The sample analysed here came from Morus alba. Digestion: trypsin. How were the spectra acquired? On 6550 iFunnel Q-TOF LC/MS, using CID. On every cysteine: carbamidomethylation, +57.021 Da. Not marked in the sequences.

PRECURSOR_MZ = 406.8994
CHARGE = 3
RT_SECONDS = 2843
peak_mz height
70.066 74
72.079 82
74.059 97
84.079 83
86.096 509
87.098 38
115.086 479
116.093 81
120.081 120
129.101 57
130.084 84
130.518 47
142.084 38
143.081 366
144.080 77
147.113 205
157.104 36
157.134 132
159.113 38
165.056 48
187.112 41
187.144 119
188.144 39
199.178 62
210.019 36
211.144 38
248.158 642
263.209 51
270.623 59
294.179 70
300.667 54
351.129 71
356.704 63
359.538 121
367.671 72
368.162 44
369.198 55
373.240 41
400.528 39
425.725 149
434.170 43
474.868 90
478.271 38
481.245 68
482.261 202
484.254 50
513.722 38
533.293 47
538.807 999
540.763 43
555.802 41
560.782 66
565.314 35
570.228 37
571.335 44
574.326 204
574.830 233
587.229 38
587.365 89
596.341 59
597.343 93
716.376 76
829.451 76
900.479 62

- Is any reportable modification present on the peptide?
  None to report.

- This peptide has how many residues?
  11 residues in total.

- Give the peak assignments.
  70.066 is immonium P, 74.059 is y1++, 84.079 is immonium K-NH3, 86.096 is immonium L/I, 87.098 is immonium L/I 13C, 115.086 is a2, 120.081 is immonium F, 129.101 is y1-H2O, 143.081 is b2, 147.113 is y1, 248.158 is y2, 359.538 is y9+++, 425.725 is y7++, 482.261 is y8++, 538.807 is y9++, 565.314 is y10-H2O++, 574.326 is y10++, 574.830 is y10++ 13C

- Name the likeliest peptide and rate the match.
  1. AALLRPFSDTK, 0.99